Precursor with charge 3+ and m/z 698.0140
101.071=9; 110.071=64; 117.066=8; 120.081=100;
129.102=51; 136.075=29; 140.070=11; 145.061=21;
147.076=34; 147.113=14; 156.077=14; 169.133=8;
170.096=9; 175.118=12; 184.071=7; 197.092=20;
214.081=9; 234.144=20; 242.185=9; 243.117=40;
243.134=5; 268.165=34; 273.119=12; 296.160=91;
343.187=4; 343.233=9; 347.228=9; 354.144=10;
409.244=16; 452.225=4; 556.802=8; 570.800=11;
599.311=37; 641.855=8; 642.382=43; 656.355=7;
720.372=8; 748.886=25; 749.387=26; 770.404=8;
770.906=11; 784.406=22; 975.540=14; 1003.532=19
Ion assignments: 147.076 y2+ +GA | 343.187 b2+ +WR | 1003.532 b8+ | 570.800 b9++ +H | 599.311 b10++ +G | 720.372 b12++ +IE | 748.886 b13++ +G | 784.406 b14++ +A | 273.119 y4-H2O+ | 975.540 a8+ | 110.071 H immonium | 120.081 F immonium | 136.075 Y immonium | 749.387 b13++ 13C
Call: WRYPSLSLHGIEGAFSGSGA
Assignment confidence: 90%
Lower-ranked matches: none found
Mods: none; Elemental formula: C95H138N26O28; Calculated mass: 2091.0174 Da; Error: +1.3 ppm; Backbone bonds with an ion: 8 of 19; Specificity: one end was not made by the enzyme

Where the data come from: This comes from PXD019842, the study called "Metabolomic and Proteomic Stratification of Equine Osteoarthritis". Sample: Equus caballus. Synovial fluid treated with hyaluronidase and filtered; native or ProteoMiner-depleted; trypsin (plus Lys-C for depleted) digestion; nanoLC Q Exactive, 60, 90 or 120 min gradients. Recorded for this sample: material: synovial fluid; extract: ProteoMiner depleted. The protease used was trypsin. For these measurements the instrument was Q Exactive.